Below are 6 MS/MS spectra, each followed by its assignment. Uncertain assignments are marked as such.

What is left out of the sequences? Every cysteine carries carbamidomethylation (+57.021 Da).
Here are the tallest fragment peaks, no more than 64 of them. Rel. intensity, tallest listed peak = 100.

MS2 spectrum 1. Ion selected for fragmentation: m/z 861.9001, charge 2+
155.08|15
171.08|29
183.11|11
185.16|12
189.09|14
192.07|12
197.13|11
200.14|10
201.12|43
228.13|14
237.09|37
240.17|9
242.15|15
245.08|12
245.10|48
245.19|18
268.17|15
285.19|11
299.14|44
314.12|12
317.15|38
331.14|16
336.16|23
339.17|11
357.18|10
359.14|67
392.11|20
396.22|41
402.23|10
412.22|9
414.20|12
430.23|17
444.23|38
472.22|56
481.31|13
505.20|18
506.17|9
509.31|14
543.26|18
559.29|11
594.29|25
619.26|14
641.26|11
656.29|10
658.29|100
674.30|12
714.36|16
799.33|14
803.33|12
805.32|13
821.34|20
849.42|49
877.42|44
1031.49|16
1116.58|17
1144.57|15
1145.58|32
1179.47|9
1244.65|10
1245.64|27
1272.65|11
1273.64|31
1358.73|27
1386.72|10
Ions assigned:
171.08 → b2-H2O
189.09 → b2
245.19 → y2
299.14 → b3-H2O
317.15 → b3
402.23 → a4
412.22 → b4-H2O
430.23 → b4
656.29 → b6-H2O
674.30 → b6
803.33 → b7-H2O
821.34 → b7
1031.49 → y9-H2O
1179.47 → b10
Candidate: STQIDEM(+15.99)PM(+15.99)NIADII (confident, 99%)
Molecular formula: C71H119N17O28S2
Residues whose order the peaks leave open: S1-T2, D5-E6, P8-N10, I11-D13

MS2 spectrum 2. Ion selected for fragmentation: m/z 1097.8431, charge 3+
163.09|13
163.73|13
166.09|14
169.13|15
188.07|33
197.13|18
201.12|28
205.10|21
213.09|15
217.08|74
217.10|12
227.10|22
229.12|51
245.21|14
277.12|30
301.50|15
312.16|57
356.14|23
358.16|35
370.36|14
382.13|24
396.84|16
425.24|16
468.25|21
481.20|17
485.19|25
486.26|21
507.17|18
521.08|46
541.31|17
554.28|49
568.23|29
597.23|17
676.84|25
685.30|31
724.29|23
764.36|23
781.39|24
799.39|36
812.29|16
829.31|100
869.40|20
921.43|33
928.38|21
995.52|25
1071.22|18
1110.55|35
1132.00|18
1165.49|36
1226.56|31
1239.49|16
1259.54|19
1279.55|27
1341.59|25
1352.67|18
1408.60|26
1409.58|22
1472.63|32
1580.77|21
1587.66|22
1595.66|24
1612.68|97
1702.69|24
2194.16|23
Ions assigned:
205.10 → y1
312.16 → int. PVD
356.14 → int. PEE
358.16 → int. DLE
382.13 → int. HED
425.24 → int. PVDL
468.25 → b4-H2O
481.20 → int. VHED
485.19 → int. PEEE
486.26 → b4
554.28 → int. PVDLE
676.84 → b12 2+
685.30 → int. PEEETV
781.39 → b7-H2O
799.39 → b7
812.29 → y6-NH3
829.31 → y6
928.38 → y7
995.52 → b9
1110.55 → b10
1352.67 → b12
1580.77 → b14
1595.66 → y13-NH3
1612.68 → y13
Candidate: EEKVANQPVDLEVEVPEEETVVHEDNEW (fairly confident, 90%)
Molecular formula: C142H215N35O55
From protein: Ubiquitin-like modifier-activating enzyme 5 (uba-5, P91430)
Residues whose order the peaks leave open: E1-V4, A5-Q7, P8-V9, L11-E12, V13-E14, P16-V21, H23-E27

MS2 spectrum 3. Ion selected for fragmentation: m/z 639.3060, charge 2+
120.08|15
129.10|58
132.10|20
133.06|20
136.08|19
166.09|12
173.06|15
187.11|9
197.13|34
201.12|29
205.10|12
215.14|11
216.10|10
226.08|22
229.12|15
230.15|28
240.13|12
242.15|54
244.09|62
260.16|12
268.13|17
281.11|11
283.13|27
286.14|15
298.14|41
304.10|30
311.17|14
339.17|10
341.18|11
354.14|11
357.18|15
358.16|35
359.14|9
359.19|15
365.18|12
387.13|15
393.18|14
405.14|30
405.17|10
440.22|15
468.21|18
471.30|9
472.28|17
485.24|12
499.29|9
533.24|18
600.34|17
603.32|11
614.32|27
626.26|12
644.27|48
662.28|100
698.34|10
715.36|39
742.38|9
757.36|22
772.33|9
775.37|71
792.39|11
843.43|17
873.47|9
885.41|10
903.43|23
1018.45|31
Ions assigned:
132.10 → y1
173.06 → b2
242.15 → y2-H2O
260.16 → y2
304.10 → b3
341.18 → int. TKE-H2O
357.18 → y3-H2O
358.16 → y3-NH3
359.19 → int. TKE
387.13 → b4-H2O
405.14 → b4
472.28 → int. TKEI
485.24 → y4-H2O
499.29 → int. KEIQ
533.24 → b5
644.27 → b6-H2O
662.28 → b6
757.36 → b7-H2O
775.37 → b7
873.47 → y7
885.41 → b8-H2O
903.43 → b8
1018.45 → b9
Candidate: DGMTKEIQDQL (confident, 99%)
Molecular formula: C52H88N14O21S
From protein: Probable arginine kinase F46H5.3 (F46H5.3, Q10454)
Residues whose order the peaks leave open: D1-G2

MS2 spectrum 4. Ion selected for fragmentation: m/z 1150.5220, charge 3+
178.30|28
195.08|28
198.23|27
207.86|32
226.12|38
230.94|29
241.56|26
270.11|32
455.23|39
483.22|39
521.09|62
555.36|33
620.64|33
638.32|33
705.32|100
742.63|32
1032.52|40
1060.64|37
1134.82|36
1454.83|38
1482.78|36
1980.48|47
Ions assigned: nothing assigned
Candidate: none found

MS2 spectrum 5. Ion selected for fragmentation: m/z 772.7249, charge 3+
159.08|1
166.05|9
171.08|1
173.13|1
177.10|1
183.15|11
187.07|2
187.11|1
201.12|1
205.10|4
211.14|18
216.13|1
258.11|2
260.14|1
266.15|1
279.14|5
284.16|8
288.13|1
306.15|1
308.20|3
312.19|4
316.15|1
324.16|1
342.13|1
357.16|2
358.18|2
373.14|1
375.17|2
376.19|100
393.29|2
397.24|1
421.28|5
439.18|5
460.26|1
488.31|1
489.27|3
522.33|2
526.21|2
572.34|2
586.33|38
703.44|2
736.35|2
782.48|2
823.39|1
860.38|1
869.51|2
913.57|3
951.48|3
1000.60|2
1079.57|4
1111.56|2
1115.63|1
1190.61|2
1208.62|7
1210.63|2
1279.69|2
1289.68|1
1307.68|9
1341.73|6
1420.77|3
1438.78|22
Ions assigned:
177.10 → a2
205.10 → b2
288.13 → b3-H2O
306.15 → b3
375.17 → b4-H2O
488.31 → y4
703.44 → y6
860.38 → b9-H2O
913.57 → y8
1000.60 → y9
1115.63 → y10
1341.73 → y12
1420.77 → y13-H2O
1438.78 → y13
Candidate: FGTSIDAADPPEDSPISKKEVL (fairly confident, 90%)
Molecular formula: C102H162N24O37
From protein: NAD-capped RNA hydrolase ndx-9 (ndx-9, Q19427)
Residues whose order the peaks leave open: F1-G2, S4-D9, P11-E12, P15-I16, S17-K18, K19-L22

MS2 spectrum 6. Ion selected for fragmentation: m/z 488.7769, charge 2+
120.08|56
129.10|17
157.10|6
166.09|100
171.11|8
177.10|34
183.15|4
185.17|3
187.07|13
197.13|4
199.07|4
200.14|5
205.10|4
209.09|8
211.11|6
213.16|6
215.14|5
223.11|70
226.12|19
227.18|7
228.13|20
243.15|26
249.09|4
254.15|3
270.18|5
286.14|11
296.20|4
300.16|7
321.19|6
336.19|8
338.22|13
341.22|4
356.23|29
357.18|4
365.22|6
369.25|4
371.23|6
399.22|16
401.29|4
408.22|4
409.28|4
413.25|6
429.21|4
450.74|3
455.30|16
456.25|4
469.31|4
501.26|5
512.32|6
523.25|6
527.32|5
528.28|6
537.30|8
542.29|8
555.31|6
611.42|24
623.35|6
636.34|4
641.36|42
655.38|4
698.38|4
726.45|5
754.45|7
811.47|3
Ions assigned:
120.08 → immonium F
129.10 → int. VG-CO
157.10 → int. VG
166.09 → y1
171.11 → int. IG
185.17 → int. IV-CO
187.07 → int. GE
205.10 → y2-H2O
213.16 → int. IV
223.11 → y2
226.12 → b2-NH3
243.15 → b2
270.18 → int. IVG
286.14 → int. VGE
300.16 → int. GEI
336.19 → y3
338.22 → b3-H2O
356.23 → b3
357.18 → int. GEIG
399.22 → int. IVGE
455.30 → b4
512.32 → b5
623.35 → b6-H2O
641.36 → b6
726.45 → a7
754.45 → b7
811.47 → b8
Candidate: NKIVGEIGF (confident, 98%)
Molecular formula: C45H73N11O13
From protein: Probable citrate synthase, mitochondrial (cts-1, P34575)
Residues whose order the peaks leave open: N1-K2

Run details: In terms of species, the sample is from Caenorhabditis elegans. Meiotic nuclei isolated from young adults; anti-HA immunoprecipitation of SYP-4::HA, SDS-PAGE, in-gel trypsin or chymotrypsin digestion; nanoLC C18 (HSS T3) coupled to Orbitrap Fusion Lumos, positive mode, data-dependent MS/MS; Mascot search with phospho (STY). The digest was prepared with chymotrypsin.